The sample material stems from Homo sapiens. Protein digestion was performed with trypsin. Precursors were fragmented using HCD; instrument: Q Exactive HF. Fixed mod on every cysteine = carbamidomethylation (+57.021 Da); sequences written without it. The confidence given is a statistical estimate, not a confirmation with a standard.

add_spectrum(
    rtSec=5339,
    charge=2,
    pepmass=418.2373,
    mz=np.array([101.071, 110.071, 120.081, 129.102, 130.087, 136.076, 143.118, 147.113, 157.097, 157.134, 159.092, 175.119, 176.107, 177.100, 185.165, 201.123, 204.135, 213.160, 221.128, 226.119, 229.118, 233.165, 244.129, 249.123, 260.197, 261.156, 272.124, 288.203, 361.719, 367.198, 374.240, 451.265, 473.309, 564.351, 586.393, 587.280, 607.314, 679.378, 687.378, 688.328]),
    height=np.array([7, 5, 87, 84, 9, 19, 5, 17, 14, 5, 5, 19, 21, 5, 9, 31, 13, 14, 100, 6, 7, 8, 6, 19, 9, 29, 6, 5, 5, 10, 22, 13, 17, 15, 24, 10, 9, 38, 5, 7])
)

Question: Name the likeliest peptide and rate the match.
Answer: GVDLYLR
Posterior probability: 0.99

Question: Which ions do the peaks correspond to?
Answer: {"a2": 129.10, "y5": 679.38, "y1": 175.12, "imm. Y": 136.08, "y4": 564.35, "b2": 157.10, "y3": 451.27, "b4-H2O": 367.20, "b3": 272.12, "a3": 244.13, "y2": 288.20}

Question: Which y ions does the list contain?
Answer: y1, y2, y3, y4 and y5.

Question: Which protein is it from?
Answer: Exportin-T (XPOT, O43592), residues 138 to 144.